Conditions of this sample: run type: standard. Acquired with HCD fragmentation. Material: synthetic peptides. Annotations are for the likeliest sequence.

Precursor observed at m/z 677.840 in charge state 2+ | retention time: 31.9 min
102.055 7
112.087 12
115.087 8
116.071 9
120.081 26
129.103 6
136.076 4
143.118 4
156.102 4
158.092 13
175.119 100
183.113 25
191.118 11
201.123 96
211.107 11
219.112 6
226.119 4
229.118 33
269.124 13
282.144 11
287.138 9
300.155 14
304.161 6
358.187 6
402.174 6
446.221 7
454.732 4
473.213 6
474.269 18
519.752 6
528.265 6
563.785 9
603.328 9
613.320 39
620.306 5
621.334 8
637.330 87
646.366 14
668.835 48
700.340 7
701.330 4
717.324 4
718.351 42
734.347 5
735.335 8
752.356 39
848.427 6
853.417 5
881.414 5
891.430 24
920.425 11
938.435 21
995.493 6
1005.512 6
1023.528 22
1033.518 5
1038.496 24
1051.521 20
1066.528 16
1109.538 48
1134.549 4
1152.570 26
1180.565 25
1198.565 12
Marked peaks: y1 +R = 175.119, y2 +E = 304.161, y4 +GL = 474.269, y5 +Y = 637.330, y6 +D = 752.356, y7++ +R = 454.732, y8++ +F = 528.265, y9++ +A = 563.785, y10++ +V = 613.320, b2 +EV = 229.118, b3 +A = 300.155, b5 +FR = 603.328, b6 +D = 718.351, b7 +Y = 881.414, b8 +G = 938.435, b9 +L = 1051.521, b10 +E = 1180.565, y1-NH3 = 158.092, y2-NH3 = 287.138, y5-NH3 = 620.306, y6-H2O = 734.347, y6-NH3 = 735.335, y7-NH3 = 891.430, y7-NH3++ = 446.221, y8-NH3 = 1038.496, y8-NH3++ = 519.752, y9-NH3 = 1109.538, b2-H2O = 211.107, b3-H2O = 282.144, b6-H2O = 700.340, b6-NH3 = 701.330, b8-H2O = 920.425, b9-H2O = 1033.518, a1 = 102.055, a2 = 201.123, a7 = 853.417, a9 = 1023.528, a10 = 1152.570, p-H2O++ = 668.835, AF-CO internal = 191.118, AF internal = 219.112, immonium R-NH3 = 112.087, immonium F = 120.081, immonium Y = 136.076
Candidate sequences:
  EVAFRDYGLER, probability 99%
Elemental formula: C60H91N17O19 | Share of listed intensity explained: 85% | Backbone bonds with an ion: 10 of 10 | Order not shown by the fragments: none